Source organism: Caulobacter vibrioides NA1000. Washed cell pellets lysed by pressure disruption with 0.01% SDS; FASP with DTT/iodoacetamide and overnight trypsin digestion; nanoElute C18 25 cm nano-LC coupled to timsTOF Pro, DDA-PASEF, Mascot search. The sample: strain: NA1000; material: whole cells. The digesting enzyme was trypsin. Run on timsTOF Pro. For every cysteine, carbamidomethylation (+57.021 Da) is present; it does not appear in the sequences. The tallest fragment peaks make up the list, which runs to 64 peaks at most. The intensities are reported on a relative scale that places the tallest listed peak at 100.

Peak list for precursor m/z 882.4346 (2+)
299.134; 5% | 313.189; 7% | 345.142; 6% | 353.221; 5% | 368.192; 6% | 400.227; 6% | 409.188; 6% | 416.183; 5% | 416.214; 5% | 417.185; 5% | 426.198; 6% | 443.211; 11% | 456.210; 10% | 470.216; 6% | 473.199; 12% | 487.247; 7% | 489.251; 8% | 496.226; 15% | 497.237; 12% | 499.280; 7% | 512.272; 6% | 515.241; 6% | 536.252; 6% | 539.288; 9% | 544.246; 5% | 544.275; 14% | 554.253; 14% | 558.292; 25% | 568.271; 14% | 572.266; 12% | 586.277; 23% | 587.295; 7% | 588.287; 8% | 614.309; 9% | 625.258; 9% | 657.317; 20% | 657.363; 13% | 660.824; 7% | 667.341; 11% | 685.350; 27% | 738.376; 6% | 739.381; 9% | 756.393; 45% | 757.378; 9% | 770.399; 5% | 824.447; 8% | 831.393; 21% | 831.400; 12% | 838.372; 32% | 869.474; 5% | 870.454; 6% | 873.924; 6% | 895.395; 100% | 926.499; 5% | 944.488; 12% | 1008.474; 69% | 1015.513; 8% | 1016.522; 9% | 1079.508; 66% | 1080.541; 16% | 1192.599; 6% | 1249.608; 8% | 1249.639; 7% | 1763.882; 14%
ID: VASGEAGLAIGGGVESM[+15.9949]SR [near certain, 99%]
Calculated monoisotopic mass: 1762.8520 Da | Precursor error: +1.5 ppm | Explained intensity: 63% | Backbone bonds with an ion: 10 of 18 | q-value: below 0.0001 | Protein: 3-ketoacyl-CoA thiolase (CCNA_00075, A0A0H3C565) | Protein positions: 105-123 | Species: Caulobacter vibrioides | Order not fixed by the main ion series: V1-E5, G12-V14, M17-R19
Explained peaks: y3 at 409.188, y4 at 496.226, y5 at 625.258, y8 at 838.372, y9 at 895.395, y10 at 1008.474, y11 at 1079.508, y12 at 1192.599, y13 at 1249.608, y14(2+) at 660.824, b6 at 515.241, b7 at 572.266, b8 at 685.350, b9 at 756.393, b10 at 869.474, b11 at 926.499, y9-64 at 831.393, y11-64 at 1015.513, y12-17(2+) at 588.287, b5-18 at 426.198, b6-18 at 497.237, b7-18 at 554.253, b8-18 at 667.341, b9-18 at 738.376, a6 at 487.247, a7 at 544.275, parent-17(2+) at 873.924, internal-AGLA at 313.189, internal-ASGE at 345.142, y11-64+i at 1016.522